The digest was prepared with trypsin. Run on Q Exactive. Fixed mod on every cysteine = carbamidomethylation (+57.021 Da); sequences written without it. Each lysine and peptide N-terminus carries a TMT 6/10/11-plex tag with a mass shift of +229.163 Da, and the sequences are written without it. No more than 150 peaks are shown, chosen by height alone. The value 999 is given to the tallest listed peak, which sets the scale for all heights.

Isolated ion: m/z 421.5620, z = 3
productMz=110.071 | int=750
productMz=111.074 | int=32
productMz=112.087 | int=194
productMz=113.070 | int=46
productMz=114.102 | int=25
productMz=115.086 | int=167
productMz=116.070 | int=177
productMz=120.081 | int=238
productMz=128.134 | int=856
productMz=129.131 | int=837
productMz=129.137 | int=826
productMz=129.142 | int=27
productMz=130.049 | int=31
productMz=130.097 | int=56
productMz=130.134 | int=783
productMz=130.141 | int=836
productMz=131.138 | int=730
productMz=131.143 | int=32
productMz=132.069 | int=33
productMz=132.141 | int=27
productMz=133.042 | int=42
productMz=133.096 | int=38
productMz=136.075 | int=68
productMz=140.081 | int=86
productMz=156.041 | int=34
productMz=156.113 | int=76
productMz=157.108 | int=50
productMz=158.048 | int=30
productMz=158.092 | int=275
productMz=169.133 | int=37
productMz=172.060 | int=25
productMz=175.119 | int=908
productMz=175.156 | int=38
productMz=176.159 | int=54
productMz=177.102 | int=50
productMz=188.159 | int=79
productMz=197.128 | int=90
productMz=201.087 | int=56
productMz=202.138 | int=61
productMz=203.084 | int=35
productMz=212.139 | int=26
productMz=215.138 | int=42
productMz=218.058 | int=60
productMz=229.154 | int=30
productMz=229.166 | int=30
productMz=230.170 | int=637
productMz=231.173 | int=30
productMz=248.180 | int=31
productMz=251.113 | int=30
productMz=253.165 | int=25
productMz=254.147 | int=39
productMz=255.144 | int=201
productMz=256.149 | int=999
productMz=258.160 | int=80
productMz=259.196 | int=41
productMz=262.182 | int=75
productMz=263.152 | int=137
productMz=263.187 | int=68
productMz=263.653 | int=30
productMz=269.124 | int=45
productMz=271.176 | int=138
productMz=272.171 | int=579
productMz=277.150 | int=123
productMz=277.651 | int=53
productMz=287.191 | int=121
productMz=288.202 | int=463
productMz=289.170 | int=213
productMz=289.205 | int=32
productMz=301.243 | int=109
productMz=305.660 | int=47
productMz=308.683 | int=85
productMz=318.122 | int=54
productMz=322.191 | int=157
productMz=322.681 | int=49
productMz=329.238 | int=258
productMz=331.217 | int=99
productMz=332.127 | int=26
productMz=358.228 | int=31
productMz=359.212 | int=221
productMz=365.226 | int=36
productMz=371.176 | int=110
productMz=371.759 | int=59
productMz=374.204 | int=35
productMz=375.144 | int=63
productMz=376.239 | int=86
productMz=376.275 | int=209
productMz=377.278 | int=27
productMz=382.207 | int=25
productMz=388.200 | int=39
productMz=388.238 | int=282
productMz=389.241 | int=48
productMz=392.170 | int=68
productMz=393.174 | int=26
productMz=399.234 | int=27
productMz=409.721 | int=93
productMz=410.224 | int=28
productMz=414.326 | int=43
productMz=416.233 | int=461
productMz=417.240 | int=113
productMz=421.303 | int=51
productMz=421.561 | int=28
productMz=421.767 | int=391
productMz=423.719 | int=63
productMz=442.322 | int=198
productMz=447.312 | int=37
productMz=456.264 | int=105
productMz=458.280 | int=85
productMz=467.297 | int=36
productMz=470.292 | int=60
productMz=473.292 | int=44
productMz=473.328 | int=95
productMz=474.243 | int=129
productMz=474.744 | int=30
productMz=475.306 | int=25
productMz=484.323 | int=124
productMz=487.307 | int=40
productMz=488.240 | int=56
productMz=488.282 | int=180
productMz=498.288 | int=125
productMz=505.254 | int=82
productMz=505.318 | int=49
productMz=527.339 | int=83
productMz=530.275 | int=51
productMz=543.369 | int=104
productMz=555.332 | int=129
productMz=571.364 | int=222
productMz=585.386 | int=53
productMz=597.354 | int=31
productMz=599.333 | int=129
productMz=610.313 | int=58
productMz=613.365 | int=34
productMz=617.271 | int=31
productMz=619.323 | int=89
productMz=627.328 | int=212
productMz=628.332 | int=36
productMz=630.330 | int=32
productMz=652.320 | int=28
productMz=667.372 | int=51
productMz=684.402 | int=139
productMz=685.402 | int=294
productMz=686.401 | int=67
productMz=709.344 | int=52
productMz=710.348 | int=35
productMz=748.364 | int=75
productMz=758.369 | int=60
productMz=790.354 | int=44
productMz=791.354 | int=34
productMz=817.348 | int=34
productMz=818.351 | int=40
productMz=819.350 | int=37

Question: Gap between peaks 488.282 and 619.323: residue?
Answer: For a gap of 131.041, the match is methionine (M), with residue mass 131.040.

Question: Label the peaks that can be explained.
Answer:
112.087: Imm-R-NH3
128.134: reporter
129.131: reporter
129.137: reporter
129.142: reporter
130.134: reporter
130.141: reporter
131.138: reporter
131.143: reporter
132.141: reporter 13C
157.108: y1-H2O
158.092: y1-NH3
175.119: y1
230.170: whole tag
231.173: whole tag 13C
258.160: b2++
271.176: y2-NH3
288.202: y2
289.205: y2 13C
322.681: b3++
331.217: a1
332.127: int(EMA)
359.212: b1
388.200: b4++
399.234: y3-H2O
421.561: prec+++
423.719: b5++
488.240: b6++
488.282: y4
498.288: b2-NH3
619.323: y5
627.328: b3-NH3
628.332: b3-NH3 13C
748.364: y6
758.369: b4-NH3

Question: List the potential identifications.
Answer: EREMAEIR
Reliability: very strong
Competing matches: -

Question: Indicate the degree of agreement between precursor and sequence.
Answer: Error -0.8 ppm vs. calculated m/z 421.5623.

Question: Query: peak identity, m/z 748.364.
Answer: The peak at m/z 748.364 belongs to y6, i.e. the last 6 residues (EMAEIR), charge 1+.